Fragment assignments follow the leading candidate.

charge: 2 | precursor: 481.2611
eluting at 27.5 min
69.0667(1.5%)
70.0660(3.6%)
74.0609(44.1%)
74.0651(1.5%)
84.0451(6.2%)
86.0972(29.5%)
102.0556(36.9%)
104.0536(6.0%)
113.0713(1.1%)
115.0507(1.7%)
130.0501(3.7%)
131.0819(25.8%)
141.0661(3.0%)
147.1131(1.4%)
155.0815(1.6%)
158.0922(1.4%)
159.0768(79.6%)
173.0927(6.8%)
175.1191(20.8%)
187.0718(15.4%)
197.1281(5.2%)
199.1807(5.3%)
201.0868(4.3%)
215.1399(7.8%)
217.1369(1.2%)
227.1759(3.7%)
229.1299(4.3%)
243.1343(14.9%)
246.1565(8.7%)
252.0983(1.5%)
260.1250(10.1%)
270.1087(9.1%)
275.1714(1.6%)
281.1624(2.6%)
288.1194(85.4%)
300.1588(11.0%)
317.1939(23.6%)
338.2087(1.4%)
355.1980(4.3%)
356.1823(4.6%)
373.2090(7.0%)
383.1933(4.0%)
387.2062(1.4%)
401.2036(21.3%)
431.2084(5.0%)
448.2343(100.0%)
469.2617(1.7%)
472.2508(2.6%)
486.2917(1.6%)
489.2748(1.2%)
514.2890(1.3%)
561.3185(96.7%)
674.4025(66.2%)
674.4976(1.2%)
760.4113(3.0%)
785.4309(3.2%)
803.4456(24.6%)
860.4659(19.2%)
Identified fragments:
y1: 175.1191
y2: 246.1565
y3: 317.1939
y4: 448.2343
y5: 561.3185
y5 2+: 281.1624
y6: 674.4025
y7: 803.4456
y8: 860.4659
b2: 159.0768
b3: 288.1194
b4: 401.2036
b5: 514.2890
y1-NH3: 158.0922
y2-NH3: 229.1299
y4-NH3: 431.2084
y7-H2O: 785.4309
b2-H2O: 141.0661
b3-H2O: 270.1087
b4-H2O: 383.1933
a1: 74.0609
a2: 131.0819
a3: 260.1250
a4: 373.2090
a5: 486.2917
precursor-H2O 2+: 472.2508
int GE: 187.0718
int LI-CO: 199.1807
int EL-CO: 215.1399
int LI: 227.1759
int EL: 243.1343
int GEL: 300.1588
int IMAA: 387.2062
immonium E-H2O: 84.0451
immonium L/I: 86.0972
immonium E: 102.0556
immonium M: 104.0536
Proposed sequence: TGELIMAAR 0.99
Modified residues: none
Monoisotopic mass: 960.5063 Da
Precursor error: +1.4 ppm
Bond coverage: 8 of 8
Neutral mass: 960.508 Da

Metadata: Source species: Photorhabdus laumondii. Digested with trypsin. Instrument of acquisition: Q Exactive.